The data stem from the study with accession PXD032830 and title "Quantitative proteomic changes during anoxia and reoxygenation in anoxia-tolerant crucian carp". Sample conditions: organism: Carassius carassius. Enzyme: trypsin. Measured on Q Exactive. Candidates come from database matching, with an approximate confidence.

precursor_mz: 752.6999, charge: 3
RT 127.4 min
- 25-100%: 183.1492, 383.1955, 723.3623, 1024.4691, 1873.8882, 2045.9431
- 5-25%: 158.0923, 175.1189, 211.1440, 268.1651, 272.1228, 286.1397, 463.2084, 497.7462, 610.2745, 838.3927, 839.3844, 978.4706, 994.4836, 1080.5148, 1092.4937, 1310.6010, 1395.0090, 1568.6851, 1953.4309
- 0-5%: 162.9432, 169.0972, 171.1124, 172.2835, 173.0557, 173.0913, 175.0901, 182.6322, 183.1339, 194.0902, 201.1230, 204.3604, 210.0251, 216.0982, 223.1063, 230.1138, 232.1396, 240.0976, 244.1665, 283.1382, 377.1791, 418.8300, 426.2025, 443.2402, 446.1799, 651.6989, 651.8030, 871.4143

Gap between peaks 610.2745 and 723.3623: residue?
The gap amounts to 113.0878; the matching residue is leucine or isoleucine (L/I) at residue mass 113.0841.

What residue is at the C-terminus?
Arginine [R].

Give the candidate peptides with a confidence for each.
PIGDVATQFFADRDLFC(cam)AGR 99%

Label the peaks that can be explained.
175.1189 (y1), 232.1396 (y2), 463.2084 (y4), 610.2745 (y5), 723.3623 (y6), 838.3927 (y7), 994.4836 (y8), 497.7462 (y8^2+), 1873.8882 (y16), 2045.9431 (y18), 211.1440 (b2), 268.1651 (b3), 383.1955 (b4), 158.0923 (y1-17), 446.1799 (y4-17), 1092.4937 (y9-17), 1310.6010 (y11-17), 183.1492 (a2), 171.1124 (internal IG), 173.0557 (internal GD), 173.0913 (internal AT), 230.1138 (internal TQ), 272.1228 (internal GDV), 286.1397 (internal IGD), 377.1791 (internal TQF)

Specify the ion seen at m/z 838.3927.
The peak at m/z 838.3927 belongs to y7, i.e. the last 7 residues (DLFCAGR), charge 1+.

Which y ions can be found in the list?
y1, y2, y4, y5, y6, y7, y8, y16 and y18.

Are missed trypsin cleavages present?
After R13; 1 in total.